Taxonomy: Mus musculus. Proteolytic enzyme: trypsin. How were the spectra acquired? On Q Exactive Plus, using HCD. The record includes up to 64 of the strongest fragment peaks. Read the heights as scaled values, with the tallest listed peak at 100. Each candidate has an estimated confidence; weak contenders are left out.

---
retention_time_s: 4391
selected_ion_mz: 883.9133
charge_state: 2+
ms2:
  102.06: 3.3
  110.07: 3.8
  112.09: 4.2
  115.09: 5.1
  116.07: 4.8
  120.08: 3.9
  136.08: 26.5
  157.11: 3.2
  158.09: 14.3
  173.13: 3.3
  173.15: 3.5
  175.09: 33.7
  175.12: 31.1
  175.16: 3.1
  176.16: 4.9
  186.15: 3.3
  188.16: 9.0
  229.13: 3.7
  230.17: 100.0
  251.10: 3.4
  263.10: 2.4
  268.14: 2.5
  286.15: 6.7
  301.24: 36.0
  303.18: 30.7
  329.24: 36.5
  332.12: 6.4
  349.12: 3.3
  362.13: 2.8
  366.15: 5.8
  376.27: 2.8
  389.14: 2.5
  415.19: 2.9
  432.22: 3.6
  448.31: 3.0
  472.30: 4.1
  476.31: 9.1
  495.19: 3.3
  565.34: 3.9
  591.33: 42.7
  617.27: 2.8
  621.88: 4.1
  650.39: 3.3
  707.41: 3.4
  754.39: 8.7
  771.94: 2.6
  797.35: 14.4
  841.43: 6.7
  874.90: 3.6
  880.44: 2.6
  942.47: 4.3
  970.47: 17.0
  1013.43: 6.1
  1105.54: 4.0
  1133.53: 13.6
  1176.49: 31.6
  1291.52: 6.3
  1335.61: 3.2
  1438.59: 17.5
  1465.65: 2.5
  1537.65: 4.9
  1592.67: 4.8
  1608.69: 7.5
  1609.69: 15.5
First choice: [+229.1629]-VFDYSEYW[+15.9949]EGAR
Probability: 90%
PTMs: a TMT 6/10/11-plex tag on the N-terminus and oxidation on W8 | Mass error: -1.7 ppm | Matched intensity: 78% | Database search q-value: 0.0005 | Measured neutral mass: 1765.812 Da | Stretches of unproven order: G10-A11
Peak identities:
| m/z | ion |
|---|---|
| 230.17 | intact tag |
| 591.33 | b3 |
| 329.24 | b1 |
| 301.24 | a1 |
| 1176.49 | y9 |
| 175.12 | y1 |
| 303.18 | y3 |
| 136.08 | imm. Y |
| 1438.59 | y11 |
| 970.47 | b6 |
| 797.35 | y6 |
| 158.09 | y1-NH3 |
| 1133.53 | b7 |
| 476.31 | b2 |
| 754.39 | b4 |
| 286.15 | y3-NH3 |
| 841.43 | b5 |
| 332.12 | W[+15.9949]E internal |
| 1291.52 | y10 |
| 1013.43 | y8 |
| 366.15 | YW[+15.9949] internal |
| 942.47 | a6 |
| 112.09 | imm. R-NH3 |
| 1105.54 | a7 |
| 120.08 | imm. F |
| 229.13 | y2-NH3 |
| 432.22 | y4 |
| 874.90 | precursor-H2O++ |
| 251.10 | YS internal |
| 102.06 | imm. E |
| 495.19 | EYW[+15.9949] internal |
| 1335.61 | b8 |
| 157.11 | y1-H2O |
| 448.31 | a2 |
| 415.19 | y4-NH3 |
| 617.27 | y5-NH3 |
| 389.14 | W[+15.9949]EG internal |
| 263.10 | FD internal |